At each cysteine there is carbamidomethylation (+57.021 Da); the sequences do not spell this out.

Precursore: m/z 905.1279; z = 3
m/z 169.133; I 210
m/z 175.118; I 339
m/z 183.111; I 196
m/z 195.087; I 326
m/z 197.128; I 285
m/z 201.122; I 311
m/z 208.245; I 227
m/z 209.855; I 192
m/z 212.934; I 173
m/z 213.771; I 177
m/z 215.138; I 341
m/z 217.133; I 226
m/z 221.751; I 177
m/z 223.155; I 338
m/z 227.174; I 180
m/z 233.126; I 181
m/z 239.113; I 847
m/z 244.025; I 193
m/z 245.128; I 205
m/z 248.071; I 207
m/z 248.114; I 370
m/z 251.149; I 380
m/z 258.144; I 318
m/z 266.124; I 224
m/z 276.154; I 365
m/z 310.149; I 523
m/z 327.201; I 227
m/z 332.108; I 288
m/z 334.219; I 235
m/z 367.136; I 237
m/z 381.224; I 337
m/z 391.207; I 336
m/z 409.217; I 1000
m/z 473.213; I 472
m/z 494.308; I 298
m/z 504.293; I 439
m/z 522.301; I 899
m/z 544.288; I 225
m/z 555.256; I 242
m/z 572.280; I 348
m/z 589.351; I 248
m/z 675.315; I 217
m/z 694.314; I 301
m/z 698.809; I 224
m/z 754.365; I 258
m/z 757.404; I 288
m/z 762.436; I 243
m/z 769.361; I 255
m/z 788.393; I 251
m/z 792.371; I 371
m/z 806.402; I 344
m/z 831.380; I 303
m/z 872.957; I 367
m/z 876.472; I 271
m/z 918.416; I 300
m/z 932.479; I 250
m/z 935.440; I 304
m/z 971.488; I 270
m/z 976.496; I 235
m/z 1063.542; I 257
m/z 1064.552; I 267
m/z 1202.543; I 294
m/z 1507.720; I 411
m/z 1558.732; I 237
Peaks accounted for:
| m/z | ion |
|---|---|
| 276.154 | y2 +EK |
| 589.351 | y5 +SII |
| 806.402 | y7 +GC |
| 935.440 | y8 +E |
| 1063.542 | y9 +K |
| 1507.720 | y13 |
| 754.365 | y13(2+) |
| 239.113 | b2 +HT |
| 310.149 | b3 +A |
| 409.217 | b4 +V |
| 522.301 | b5 +I |
| 258.144 | y2-18 |
| 788.393 | y7-18 |
| 918.416 | y8-17 |
| 391.207 | b4-18 |
| 504.293 | b5-18 |
| 976.496 | b10-18 |
| 381.224 | a4 |
| 494.308 | a5 |
| 327.201 | internal NVI |
| 332.108 | internal TDD |
| 473.213 | internal PFGGN |
| 572.280 | internal PFGGNV |
| 1064.552 | y9 iso1 |
Match: HTAVIPFGGNVITDDIKEGCSIIEK
Chance of being right: 0.90
Modified residues: only the fixed ones | Elemental formula: C119H193N31O39S | Monoisotopic mass: 2712.3793 Da | Matched intensity: 48% | Cleavages seen: 10 of 24 | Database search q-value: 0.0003 | Source protein: Cell division protein FtsA (ftsA, A5FIX0) | Position in protein: 227-251

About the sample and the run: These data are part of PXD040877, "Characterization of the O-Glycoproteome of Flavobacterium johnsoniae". Species: Flavobacterium johnsoniae UW101. Protease: trypsin. The spectra were recorded on Orbitrap Fusion Lumos.